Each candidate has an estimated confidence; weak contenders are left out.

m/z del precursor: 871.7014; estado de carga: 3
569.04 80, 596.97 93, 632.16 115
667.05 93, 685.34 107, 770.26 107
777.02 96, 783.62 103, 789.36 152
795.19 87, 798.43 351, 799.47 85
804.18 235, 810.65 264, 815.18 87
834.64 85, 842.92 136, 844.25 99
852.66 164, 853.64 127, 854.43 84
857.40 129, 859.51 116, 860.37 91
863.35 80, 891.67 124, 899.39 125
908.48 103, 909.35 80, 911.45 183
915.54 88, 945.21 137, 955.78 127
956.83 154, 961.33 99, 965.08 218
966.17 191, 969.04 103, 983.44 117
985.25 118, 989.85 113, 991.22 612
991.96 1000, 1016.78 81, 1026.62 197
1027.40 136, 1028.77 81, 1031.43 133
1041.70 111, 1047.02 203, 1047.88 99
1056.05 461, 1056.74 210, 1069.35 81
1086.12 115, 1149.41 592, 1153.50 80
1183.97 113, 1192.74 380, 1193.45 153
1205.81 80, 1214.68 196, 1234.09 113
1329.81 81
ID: DNSWEPEDHLSC[+45.9877]QDLIDEFFK
Match probability: 90%
Calculated mass: 2612.0836 Da | Mass error: -0.5 ppm | Share of listed intensity explained: 33% | Protein match: Chromo domain-containing protein (BEMITA_LOCUS2617, A0A9P0A0D8) | Protein positions: 105-125 | Organism: Bemisia tabaci | Order not fixed by the main ion series: D1-N2, P6-Q13, D17-F20
Ions assigned:
569.04 80 [?], 596.97 93 [?], 632.16 115 [b5]
667.05 93 [?], 685.34 107 [y5], 770.26 107 [?]
777.02 96 [?], 783.62 103 [?], 789.36 152 [?]
795.19 87 [?], 798.43 351 [y6], 799.47 85 [y6 isotope]
804.18 235 [?], 810.65 264 [?], 815.18 87 [?]
834.64 85 [?], 842.92 136 [?], 844.25 99 [?]
852.66 164 [?], 853.64 127 [?], 854.43 84 [?]
857.40 129 [?], 859.51 116 [?], 860.37 91 [?]
863.35 80 [?], 891.67 124 [?], 899.39 125 [?]
908.48 103 [b15^2], 909.35 80 [?], 911.45 183 [y7]
915.54 88 [?], 945.21 137 [?], 955.78 127 [?]
956.83 154 [?], 961.33 99 [?], 965.08 218 [b16^2]
966.17 191 [?], 969.04 103 [?], 983.44 117 [?]
985.25 118 [?], 989.85 113 [?], 991.22 612 [y16^2]
991.96 1000 [?], 1016.78 81 [?], 1026.62 197 [y8]
1027.40 136 [?], 1028.77 81 [?], 1031.43 133 [?]
1041.70 111 [?], 1047.02 203 [?], 1047.88 99 [?]
1056.05 461 [y17^2], 1056.74 210 [?], 1069.35 81 [?]
1086.12 115 [?], 1149.41 592 [y18^2], 1153.50 80 [?]
1183.97 113 [?], 1192.74 380 [y19^2], 1193.45 153 [?]
1205.81 80 [?], 1214.68 196 [?], 1234.09 113 [b20^2]
1329.81 81 [?]

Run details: The sample material stems from Bemisia tabaci. Experimental condition: material: whole adult insects; medium: cotton seedlings. Enzyme used for proteolysis: trypsin. Recorded on LTQ Orbitrap Velos. Fragment masses are of low resolution, good to about 0.5 m/z.